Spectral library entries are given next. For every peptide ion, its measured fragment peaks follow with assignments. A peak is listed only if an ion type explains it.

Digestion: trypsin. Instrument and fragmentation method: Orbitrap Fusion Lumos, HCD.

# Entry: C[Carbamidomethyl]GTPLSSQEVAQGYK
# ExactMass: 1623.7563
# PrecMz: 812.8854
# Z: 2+
MZ|intensity|Annotation
129.10|0.34|y1-H2O
130.09|0.15|y1-NH3
136.08|0.22|imm(Y)
147.11|0.30|y1
218.06|0.39|b2
319.11|1.00|b3
367.20|0.30|y3
495.26|0.18|y4
566.30|0.27|y5
653.84|0.55|y12^2
665.36|0.14|y6
695.35|0.12|y13-H2O^2
794.41|0.16|y7
803.88|0.21|precursor-H2O^2
804.38|0.26|precursor-NH3^2
922.47|0.12|y8
1009.50|0.26|y9
1096.53|0.69|y10
1306.66|0.49|y12
Conf.: very high, 99%

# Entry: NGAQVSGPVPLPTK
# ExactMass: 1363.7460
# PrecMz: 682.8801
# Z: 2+
MZ|intensity|Annotation
101.07|0.40|imm(Q)
129.10|0.52|y1-H2O
130.09|0.21|y1-NH3
147.11|0.47|y1
172.07|0.43|b2
226.08|0.21|b3-NH3
230.15|0.29|y2-H2O
243.11|0.67|b3
345.21|1.00|y3
371.17|0.35|b4
555.35|0.90|y5
751.47|0.21|y7
808.49|0.36|y8
895.53|0.99|y9
994.59|0.41|y10
Conf.: very high, 99%

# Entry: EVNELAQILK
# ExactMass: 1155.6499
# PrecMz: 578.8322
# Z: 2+
MZ|intensity|Annotation
84.04|0.05|imm(E-H2O)
84.08|0.04|imm(K-NH3)
86.10|0.20|imm(L/I)
87.06|0.07|imm(N)
102.06|0.08|a1
129.10|0.11|y1-H2O
130.09|0.12|y1-NH3
147.11|0.33|y1
200.10|0.04|AQ internal
201.12|1.00|a2
211.11|0.21|b2-H2O
216.10|0.08|NE-CO internal
226.08|0.14|NE-H2O internal
229.12|0.20|b2
244.09|0.38|NE internal
260.20|0.25|y2
313.19|0.11|LAQ internal
325.15|0.33|b3-H2O
343.16|0.07|b3
357.18|0.09|NEL internal
373.28|0.15|y3
426.27|0.06|LAQI internal
454.20|0.28|b4-H2O
472.21|0.06|b4
483.33|0.03|y4-H2O
484.31|0.06|y4-NH3
501.34|0.20|y4
567.28|0.09|b5-H2O
572.38|0.74|y5
638.32|0.06|b6-H2O
685.46|0.55|y6
796.50|0.04|y7-H2O
814.51|0.20|y7
928.55|0.56|y8
Conf.: very high, 99%